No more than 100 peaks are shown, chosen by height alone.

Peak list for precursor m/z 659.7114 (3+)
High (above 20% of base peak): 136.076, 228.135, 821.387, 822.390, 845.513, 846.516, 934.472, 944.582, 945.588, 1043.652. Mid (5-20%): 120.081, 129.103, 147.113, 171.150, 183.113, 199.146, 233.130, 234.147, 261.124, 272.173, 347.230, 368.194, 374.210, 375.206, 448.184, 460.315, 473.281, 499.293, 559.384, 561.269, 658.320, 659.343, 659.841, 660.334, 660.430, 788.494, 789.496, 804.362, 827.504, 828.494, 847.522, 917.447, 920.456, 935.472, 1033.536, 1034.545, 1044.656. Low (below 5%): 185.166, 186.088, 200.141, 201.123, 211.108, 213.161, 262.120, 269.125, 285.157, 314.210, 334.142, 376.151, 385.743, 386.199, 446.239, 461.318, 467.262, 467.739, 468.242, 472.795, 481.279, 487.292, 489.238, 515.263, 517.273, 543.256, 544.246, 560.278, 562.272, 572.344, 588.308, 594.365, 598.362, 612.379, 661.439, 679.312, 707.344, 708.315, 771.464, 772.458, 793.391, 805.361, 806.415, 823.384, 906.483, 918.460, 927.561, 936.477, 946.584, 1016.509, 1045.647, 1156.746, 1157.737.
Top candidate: INFADPYIVVGQTVLLSK, 99%
Mods: none; Elemental formula: C93H149N21O26; Error: +7.1 ppm; Protein match: Amino acid ABC transporter, periplasmic amino acid-binding protein (DVU_0966, Q72DG3); Location: 117-134; Neutral mass: 1976.112 Da; Residues whose order the peaks leave open: I1-N2, P6-Y7, Q12-T13
Identified fragments: immonium F at 120.081, y1-H2O at 129.103, immonium Y at 136.076, y1 at 147.113, VV-CO internal at 171.150, TV-H2O internal at 183.113, IV-CO internal at 185.166, GQ internal at 186.088, VV internal at 199.146, a2 at 200.141, TV internal at 201.123, b2-NH3 at 211.108, IV internal at 213.161, b2 at 228.135, PY-CO internal at 233.130, y2 at 234.147, PY internal at 261.124, NF internal at 262.120, VGQ internal at 285.157, TVL internal at 314.210, FAD internal at 334.142, y3 at 347.230, PYI internal at 374.210, b3 at 375.206, DPY internal at 376.151, y7-H2O²⁺ at 385.743, b4 at 446.239, NFAD internal at 448.184, y4 at 460.315, y4 13C at 461.318, y9²⁺ at 472.795, PYIV internal at 473.281, DPYI internal at 489.238, b5-H2O at 543.256, b5-NH3 at 544.246, y5 at 559.384, b5 at 561.269, b5 13C at 562.272, PYIVV internal at 572.344, y7-NH3 at 771.464, y7 at 788.494, y7 13C at 789.496, a7 at 793.391, b7-NH3 at 804.362, b7-NH3 13C at 805.361, b7 at 821.387, b7 13C at 822.390, y8-H2O at 827.504, y8-NH3 at 828.494, y8 at 845.513, y8 13C at 846.516, y8 13C2 at 847.522, b8-NH3 at 917.447, y9-NH3 at 927.561, b8 at 934.472, b8 13C at 935.472, b8 13C2 at 936.477, y9 at 944.582, y9 13C at 945.588, y9 13C2 at 946.584, b9-NH3 at 1016.509, b9 at 1033.536, b9 13C at 1034.545, y10 at 1043.652, y10 13C at 1044.656

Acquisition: Organisms in this study: Nitratidesulfovibrio vulgaris str. Hildenborough and Methanococcus maripaludis S2. The protease here was trypsin. Mass spectrometer Orbitrap Exploris 480, fragmentation HCD.